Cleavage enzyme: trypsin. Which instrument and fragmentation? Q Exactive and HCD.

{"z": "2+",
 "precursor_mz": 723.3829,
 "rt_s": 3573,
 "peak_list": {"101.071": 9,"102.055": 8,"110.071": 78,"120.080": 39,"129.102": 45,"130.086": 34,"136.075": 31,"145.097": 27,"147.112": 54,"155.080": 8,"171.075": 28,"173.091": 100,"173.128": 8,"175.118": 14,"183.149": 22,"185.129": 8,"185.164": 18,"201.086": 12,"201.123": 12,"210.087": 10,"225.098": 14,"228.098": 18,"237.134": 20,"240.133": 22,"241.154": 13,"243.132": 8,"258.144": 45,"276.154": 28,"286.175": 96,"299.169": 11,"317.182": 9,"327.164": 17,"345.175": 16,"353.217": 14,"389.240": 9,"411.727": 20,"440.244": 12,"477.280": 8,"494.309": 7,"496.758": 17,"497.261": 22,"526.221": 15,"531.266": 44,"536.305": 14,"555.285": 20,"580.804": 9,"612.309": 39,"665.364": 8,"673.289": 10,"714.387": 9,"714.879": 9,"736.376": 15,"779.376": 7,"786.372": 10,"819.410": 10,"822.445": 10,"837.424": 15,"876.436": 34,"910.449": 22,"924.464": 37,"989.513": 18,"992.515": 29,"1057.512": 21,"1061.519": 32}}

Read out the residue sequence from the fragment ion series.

The precursor ion at m/z 723.3829 carries charge 2+, so its neutral mass is 1444.751 Da.

In the y series, reading runs from the C-terminus and begins at water plus a proton (19.018):
y1 147.112: +128.094 = K
y2 276.154: +129.042 = E
y3 389.240: +113.086 = L/I
y4 536.305: +147.065 = F
y6 736.376: +200.071 = a gap that fits A + E (order open)
y7 837.424: +101.048 = T
y8 924.464: +87.040 = S
y9 1061.519: +137.055 = H
Between the last y ion and the whole peptide (MH+): 384.24 = a gap, not read here

b series from the N-terminal end, starting value H+ (1.007):
b2 173.091: +172.084 = a gap that fits A + T (order open)
b3 286.175: +113.084 = L/I
b(n) 910.449: +624.274 = a gap, not read here
b(n) 1057.512: +147.063 = F
Last b -> MH+ - H2O (whole peptide): 370.24 = a gap, not read here

Given the precursor mass, the b ion at 286.175 and the y ion at 1061.519 break bonds that are 99.07 apart: V

So far the sequence reads {172.084}LVHST{200.071}FLEK, with masses in place of the unread parts. Mass does not tell L from I, so L stands for either.

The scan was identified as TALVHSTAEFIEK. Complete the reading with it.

The gap of 172.084 is TA, calculated 172.085.
The gap of 200.071 is AE, calculated 200.080.
Its calculated mass is 1444.756 Da, and the precursor gives 1444.751.

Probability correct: 99%
Fragment assignments: y1 (147.112); y2 (276.154); y3 (389.240); y4 (536.305); y6 (736.376); y7 (837.424); y8 (924.464); y9 (1061.519); y9(2+) (531.266); y10(2+) (580.804); b2 (173.091); b3 (286.175); b9 (910.449); b10 (1057.512); y1-H2O (129.102); y1-NH3 (130.086); y2-H2O (258.144); y7-H2O (819.410); b2-H2O (155.080); a2 (145.097); prec-H2O(2+) (714.387); prec-NH3(2+) (714.879); internal AL (185.129); internal AE (201.086); internal HS (225.098); internal VH (237.134); internal IE (243.132); immonium E (102.055); immonium H (110.071); immonium F (120.080)